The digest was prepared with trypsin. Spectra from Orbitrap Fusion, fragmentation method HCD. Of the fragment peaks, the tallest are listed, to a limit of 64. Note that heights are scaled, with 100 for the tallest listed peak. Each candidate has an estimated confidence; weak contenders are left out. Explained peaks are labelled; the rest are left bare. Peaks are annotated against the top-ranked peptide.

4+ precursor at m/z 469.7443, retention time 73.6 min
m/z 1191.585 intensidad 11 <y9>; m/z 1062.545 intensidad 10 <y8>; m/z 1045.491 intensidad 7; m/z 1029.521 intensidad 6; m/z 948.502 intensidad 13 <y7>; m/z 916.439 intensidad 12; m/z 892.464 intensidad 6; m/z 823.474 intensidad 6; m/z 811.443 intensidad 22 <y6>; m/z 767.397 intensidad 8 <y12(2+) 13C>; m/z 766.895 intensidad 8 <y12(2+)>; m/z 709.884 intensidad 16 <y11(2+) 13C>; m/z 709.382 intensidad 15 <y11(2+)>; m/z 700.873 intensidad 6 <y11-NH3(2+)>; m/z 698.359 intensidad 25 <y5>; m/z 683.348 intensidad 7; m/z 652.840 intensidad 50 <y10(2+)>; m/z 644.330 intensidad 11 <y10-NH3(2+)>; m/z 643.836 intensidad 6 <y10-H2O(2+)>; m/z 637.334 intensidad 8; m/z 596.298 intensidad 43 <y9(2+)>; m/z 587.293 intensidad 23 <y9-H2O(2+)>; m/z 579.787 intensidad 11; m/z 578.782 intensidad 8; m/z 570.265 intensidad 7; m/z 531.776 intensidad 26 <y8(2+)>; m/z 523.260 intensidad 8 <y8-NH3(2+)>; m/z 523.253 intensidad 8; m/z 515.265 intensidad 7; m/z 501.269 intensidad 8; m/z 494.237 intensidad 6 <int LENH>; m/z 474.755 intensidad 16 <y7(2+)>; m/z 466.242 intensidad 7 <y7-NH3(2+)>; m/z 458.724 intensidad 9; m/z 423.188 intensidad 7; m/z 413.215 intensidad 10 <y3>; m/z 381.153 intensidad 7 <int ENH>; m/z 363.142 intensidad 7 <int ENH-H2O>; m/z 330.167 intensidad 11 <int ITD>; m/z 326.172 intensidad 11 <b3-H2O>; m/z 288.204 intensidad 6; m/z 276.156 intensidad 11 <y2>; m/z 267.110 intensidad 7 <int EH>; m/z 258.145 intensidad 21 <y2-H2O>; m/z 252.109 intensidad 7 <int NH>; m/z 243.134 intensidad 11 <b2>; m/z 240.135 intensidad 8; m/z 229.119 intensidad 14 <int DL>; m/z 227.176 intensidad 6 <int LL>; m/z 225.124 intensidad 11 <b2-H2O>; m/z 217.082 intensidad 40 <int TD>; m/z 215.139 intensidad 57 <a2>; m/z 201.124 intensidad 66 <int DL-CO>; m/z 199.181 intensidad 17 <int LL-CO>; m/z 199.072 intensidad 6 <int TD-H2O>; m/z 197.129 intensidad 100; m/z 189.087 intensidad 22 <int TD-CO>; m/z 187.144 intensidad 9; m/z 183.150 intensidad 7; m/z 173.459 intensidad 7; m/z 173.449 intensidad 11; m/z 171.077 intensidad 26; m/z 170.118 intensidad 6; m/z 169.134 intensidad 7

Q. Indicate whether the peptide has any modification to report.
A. Negative.

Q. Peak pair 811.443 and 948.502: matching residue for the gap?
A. Between the peaks lies a gap of 137.059, matching histidine (H), for which the residue mass is 137.059.

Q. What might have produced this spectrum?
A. EITDLLENHIREHEK, probability 0.99

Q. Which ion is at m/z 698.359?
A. At m/z 698.359: y5, corresponding to the last 5 residues (REHEK), charge 1+.